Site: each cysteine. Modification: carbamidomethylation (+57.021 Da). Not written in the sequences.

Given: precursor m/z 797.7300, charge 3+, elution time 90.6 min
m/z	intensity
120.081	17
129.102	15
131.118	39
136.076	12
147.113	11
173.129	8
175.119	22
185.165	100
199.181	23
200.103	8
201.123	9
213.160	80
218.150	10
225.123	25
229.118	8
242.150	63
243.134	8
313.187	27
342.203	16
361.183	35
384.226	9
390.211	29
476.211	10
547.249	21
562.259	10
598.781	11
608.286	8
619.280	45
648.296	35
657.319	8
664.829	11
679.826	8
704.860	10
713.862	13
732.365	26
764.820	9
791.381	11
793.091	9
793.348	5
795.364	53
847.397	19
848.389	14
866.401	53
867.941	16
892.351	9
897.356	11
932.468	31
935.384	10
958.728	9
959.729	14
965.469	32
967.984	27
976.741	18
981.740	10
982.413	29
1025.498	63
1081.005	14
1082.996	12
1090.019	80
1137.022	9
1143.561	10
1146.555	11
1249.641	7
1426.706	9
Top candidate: VLEN(+0.98)AEGARTTPSVVAFTADGER (0.99)
Calculated monoisotopic mass: 2390.1714 Da
Matched intensity: 57%
Bonds covered: 15 of 22
From protein: Stress-70 protein, mitochondrial (HSPA9, P38646)
Organism: Homo sapiens
What each peak is:
175.12: y1
361.18: y3
476.21: y4
547.25: y5
648.30: y6
795.36: y7
866.40: y8
965.47: y9
867.94: y17(2+)
932.47: y18(2+)
967.98: y19(2+)
1025.50: y20(2+)
1090.02: y21(2+)
1146.56: y22(2+)
213.16: b2
342.20: b3
1143.56: b11
713.86: b14(2+)
848.39: y8-H2O
1081.01: y21-H2O(2+)
704.86: b14-H2O(2+)
185.17: a2
225.12: int. LE-H2O
243.13: int. LE
120.08: Imm-F

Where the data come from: The analysed material came from Homo sapiens. Sample details: strain: K562; material: cytoplasmic fraction; extract: total protein; method: nanoLC-MS/MS Q Exactive Plus, data-dependent. Proteins were subjected to digestion with trypsin. The technique used to fragment the peptides was HCD.